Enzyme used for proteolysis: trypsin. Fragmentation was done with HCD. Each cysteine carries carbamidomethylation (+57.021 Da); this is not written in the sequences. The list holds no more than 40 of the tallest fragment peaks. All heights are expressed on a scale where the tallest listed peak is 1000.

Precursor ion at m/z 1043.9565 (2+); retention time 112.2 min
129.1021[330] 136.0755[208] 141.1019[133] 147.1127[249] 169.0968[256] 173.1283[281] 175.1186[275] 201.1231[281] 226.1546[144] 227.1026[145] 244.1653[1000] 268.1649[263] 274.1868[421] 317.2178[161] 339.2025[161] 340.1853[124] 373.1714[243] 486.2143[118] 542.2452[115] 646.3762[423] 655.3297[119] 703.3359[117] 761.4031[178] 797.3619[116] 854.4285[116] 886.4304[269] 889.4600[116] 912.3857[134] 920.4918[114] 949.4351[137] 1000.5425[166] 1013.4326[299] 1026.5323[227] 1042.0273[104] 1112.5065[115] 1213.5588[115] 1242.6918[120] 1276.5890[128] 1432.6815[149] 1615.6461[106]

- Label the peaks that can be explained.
  y1 +R 175.1186
y6 797.3619
y7 +D 912.3857
y8 +T 1013.4326
y9 +V 1112.5065
y10 +T 1213.5588
y14 1615.6461
b2 +SL 201.1231
b4 +GD 373.1714
y8-CH4SO 949.4351
a2 173.1283

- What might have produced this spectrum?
  SLGDVDDGDTVTDFM[+15.9949]AQER (prob. 90%)

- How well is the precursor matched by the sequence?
  We calculate m/z 1043.9471, so the error is +9.0 ppm.

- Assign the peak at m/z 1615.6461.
  At m/z 1615.6461 the ion is y14, which denotes the last 14 residues (DDGDTVTDFMAQER), charge 1+.